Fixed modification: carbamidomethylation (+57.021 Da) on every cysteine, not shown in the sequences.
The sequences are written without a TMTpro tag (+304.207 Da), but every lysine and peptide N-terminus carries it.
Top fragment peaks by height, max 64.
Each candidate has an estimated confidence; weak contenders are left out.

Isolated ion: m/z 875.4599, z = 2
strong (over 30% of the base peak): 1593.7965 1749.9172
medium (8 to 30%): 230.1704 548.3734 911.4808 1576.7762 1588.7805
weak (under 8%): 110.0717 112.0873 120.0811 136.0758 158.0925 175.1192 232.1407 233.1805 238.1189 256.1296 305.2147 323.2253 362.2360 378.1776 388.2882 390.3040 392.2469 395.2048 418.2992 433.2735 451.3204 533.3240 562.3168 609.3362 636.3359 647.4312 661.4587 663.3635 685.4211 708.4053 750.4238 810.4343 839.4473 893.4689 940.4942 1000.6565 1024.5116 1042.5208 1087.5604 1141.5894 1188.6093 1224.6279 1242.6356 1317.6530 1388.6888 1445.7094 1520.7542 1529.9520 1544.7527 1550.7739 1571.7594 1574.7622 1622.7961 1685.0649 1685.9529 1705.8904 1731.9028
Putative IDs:
#1 GAETFTMVTLYGR	99%
Intensity explained: 43% | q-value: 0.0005 | Protein match: Prostaglandin-H2 D-isomerase (LOC103067226, A0A9F2KVL8) | Organism: Python bivittatus | Stretches of unproven order: none
Identified fragments: imm(R-NH3) 112.0873; imm(F) 120.0811; imm(Y) 136.0758; y1-NH3 158.0925; y1 175.1192; y2 232.1407; tag ion 305.2147; b1 362.2360; y3-NH3 378.1776; y3 395.2048; b2 433.2735; b3 562.3168; y5 609.3362; b4 663.3635; y6 708.4053; b5 810.4343; y7 839.4473; b6-H2O 893.4689; b6 911.4808; y8 940.4942; b7-H2O 1024.5116; b7 1042.5208; y9 1087.5604; b8 1141.5894; y10 1188.6093; b9-H2O 1224.6279; b9 1242.6356; y11 1317.6530; y12 1388.6888; parent 1749.9172

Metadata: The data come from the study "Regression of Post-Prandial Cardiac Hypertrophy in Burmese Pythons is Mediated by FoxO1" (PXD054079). The sample was obtained from Python bivittatus. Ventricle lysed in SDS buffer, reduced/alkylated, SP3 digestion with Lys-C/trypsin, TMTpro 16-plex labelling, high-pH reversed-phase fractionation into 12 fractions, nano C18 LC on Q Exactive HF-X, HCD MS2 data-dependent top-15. Conditions of this sample: material: heart ventricle tissue; mixed: pooled feeding timepoints (TMT multiplex). Protease: trypsin. Note that the instrument was Q Exactive HF-X. Fragments with a clear isotope pattern were recalculated as singly charged ions.